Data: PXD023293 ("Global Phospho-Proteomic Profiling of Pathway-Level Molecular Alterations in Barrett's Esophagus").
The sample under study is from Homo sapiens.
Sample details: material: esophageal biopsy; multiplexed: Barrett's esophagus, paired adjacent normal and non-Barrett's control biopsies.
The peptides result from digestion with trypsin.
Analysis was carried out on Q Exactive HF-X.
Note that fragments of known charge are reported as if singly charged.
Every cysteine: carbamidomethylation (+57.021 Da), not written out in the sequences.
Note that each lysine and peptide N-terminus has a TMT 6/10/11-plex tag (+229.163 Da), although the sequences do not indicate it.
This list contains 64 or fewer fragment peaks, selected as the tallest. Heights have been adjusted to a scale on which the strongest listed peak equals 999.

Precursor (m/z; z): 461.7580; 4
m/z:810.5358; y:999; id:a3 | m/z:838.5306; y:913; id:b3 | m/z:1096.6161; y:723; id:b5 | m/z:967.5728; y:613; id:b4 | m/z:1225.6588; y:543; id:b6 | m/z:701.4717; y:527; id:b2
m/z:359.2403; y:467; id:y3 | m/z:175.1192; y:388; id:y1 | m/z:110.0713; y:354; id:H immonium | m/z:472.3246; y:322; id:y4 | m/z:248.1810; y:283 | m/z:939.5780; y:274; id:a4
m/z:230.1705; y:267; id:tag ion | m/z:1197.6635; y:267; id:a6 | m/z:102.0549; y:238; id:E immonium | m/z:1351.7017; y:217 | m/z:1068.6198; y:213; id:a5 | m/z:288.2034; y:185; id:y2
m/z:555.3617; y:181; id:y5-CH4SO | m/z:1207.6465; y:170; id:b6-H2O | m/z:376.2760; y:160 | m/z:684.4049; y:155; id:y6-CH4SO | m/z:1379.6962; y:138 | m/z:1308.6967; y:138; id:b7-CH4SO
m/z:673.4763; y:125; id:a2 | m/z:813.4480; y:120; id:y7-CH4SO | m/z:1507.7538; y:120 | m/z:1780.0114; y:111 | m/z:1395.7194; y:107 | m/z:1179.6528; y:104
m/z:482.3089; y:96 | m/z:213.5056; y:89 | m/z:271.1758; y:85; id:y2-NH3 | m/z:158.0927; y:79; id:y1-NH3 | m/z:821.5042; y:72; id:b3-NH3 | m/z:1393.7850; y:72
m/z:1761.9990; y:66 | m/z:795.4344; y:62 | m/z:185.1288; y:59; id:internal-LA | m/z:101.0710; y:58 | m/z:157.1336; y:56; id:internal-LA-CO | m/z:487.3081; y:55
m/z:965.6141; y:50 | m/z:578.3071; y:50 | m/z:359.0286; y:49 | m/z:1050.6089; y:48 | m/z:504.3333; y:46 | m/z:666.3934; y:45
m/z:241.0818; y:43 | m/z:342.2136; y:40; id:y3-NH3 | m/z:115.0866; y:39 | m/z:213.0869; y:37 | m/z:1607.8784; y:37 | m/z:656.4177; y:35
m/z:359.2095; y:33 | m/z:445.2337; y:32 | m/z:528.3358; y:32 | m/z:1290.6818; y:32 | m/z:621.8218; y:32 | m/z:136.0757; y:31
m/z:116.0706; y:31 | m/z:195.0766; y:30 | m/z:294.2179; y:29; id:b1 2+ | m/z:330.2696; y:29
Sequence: KNHEEEM(+15.99)LALR (very strong, 99%)
Calculated monoisotopic mass: 1843.0028 Da | Precursor error: +0.1 ppm | Explained intensity: 77% | Bond coverage: 10 of 10 | Protein's organism: Homo sapiens | Observed mass: 1843.003 Da | Order not shown by the fragments: none